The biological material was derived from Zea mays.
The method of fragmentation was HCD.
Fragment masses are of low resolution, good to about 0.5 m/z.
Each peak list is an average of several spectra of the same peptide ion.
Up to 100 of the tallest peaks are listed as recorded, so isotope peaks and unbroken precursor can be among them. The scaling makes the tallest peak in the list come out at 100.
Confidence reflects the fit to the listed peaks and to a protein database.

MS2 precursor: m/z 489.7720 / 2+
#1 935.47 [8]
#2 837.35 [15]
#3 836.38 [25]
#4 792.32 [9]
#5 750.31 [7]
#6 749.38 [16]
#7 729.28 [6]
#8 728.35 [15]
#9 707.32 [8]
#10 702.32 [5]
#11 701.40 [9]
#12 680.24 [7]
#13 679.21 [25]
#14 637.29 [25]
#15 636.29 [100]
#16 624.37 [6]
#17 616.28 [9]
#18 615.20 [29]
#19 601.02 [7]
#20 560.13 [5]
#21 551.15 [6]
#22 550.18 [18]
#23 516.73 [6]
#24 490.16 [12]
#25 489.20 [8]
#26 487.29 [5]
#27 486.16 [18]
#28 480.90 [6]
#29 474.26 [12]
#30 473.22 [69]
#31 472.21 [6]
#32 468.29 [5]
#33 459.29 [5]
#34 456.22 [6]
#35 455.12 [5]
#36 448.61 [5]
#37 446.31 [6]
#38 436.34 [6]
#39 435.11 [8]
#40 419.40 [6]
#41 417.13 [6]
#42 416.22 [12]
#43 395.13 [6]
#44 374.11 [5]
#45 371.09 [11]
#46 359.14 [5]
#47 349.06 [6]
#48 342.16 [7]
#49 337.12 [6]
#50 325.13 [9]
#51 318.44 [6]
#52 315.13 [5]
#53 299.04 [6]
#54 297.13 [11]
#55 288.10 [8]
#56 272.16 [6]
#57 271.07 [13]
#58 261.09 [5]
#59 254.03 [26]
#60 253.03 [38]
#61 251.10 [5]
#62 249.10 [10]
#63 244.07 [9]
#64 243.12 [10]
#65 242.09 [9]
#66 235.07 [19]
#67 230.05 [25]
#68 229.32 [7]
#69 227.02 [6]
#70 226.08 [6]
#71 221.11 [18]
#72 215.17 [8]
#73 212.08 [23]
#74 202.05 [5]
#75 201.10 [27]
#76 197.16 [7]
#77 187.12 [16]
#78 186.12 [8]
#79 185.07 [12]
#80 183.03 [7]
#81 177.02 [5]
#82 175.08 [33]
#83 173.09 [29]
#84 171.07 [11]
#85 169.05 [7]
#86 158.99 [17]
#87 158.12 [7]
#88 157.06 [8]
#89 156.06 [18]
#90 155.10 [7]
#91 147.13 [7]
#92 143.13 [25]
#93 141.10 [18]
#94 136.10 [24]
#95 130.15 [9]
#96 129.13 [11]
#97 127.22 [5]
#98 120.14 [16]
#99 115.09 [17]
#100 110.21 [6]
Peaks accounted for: 115.09 -> a2; 136.10 -> Imm-Y; 143.13 -> b2; 175.08 -> y1; 212.08 -> b3-H2O; 230.05 -> b3; 288.10 -> y2; 315.13 -> a4; 325.13 -> b4-H2O; 342.16 -> y3-NH3; 359.14 -> y3; 416.22 -> y4; 456.22 -> y5-NH3; 473.22 -> y5; 474.26 -> y5 iso1; 636.29 -> y6; 637.29 -> y6 iso1; 749.38 -> y7; 750.31 -> y7 iso1; 836.38 -> y8; 837.35 -> y8 iso1
Ranked matches:
1. AASLYGGALR (prob. 99%)
Modifications: none
Calculated monoisotopic mass: 977.5294 Da
Share of listed intensity explained: 37%
Order not shown by the fragments: none